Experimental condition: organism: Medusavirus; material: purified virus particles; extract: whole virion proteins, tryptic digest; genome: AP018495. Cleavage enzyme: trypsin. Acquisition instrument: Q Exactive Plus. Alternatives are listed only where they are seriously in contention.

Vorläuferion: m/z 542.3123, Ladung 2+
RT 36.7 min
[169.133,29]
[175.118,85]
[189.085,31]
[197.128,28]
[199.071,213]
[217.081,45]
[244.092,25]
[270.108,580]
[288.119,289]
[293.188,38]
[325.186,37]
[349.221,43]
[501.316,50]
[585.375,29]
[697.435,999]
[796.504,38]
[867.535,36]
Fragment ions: 175.118 (y1) | 501.316 (y4) | 697.435 (y6) | 349.221 (y6++) | 796.504 (y7) | 867.535 (y8) | 217.081 (b2) | 288.119 (b3) | 199.071 (b2-H2O) | 270.108 (b3-H2O) | 189.085 (a2) | 169.133 (internal VP-CO) | 197.128 (internal VP) | 325.186 (internal PVQ)
Peptide matches:
1. DTAVPVQVVR	0.99
Modifications: none; Intensity explained: 96%